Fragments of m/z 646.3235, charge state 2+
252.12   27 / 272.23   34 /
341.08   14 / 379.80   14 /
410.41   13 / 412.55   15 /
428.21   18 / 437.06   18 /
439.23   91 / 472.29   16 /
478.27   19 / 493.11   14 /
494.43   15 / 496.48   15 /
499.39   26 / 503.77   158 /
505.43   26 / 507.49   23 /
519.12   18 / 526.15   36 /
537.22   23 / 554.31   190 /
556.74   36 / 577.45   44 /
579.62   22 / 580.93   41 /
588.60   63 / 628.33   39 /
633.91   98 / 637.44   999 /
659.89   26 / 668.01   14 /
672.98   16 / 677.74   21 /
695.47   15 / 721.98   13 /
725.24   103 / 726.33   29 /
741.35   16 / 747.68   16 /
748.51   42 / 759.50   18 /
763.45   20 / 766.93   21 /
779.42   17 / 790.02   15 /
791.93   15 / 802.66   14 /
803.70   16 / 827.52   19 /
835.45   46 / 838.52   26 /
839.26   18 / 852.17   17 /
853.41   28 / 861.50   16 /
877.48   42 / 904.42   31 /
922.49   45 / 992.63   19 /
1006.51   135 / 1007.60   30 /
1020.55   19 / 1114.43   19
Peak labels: y2 +PR 272.23 | y3 +S[+79.9663] 439.23 | y4 +S 526.15 | y7 +GAA 725.24 | y8 +L 838.52 | y10 +PA 1006.51 | y10^2+ 503.77 | y11^2+ +T 554.31 | b10 853.41 | y4-H3PO4 428.21 | y5-H3PO4 499.39 | y11-H3PO4^2+ 505.43 | b9-H2O 748.51 | b10-H2O 835.45 | b11-H3PO4 922.49 | p-H2O^2+ 637.44 | y7 M+1 726.33 | y10 M+1 1007.60
Candidate sequences:
  LATPALGAASS[+79.9663]PR (very high)
PTMs: phosphorylation on S11; Theoretical neutral mass: 1290.6333 Da; Precursor error: -0.7 ppm; Explained intensity: 66%; Backbone bonds with an ion: 7 of 12; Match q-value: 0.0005; Measured neutral mass: 1290.632 Da; Order not fixed by the main ion series: L1-A2, P4-A5, G7-A9, P12-R13

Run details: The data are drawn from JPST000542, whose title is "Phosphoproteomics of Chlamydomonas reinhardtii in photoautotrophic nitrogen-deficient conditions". Experimental condition: organism: Chlamydomonas reinhardtii; material: cells; genotype: tar1-1 mutant; medium: photoautotrophic, nitrogen-deficient, air with 5% CO2. The proteins underwent trypsin digestion. Analysis was carried out on LTQ Orbitrap. Fragment tolerance: 0.5 m/z.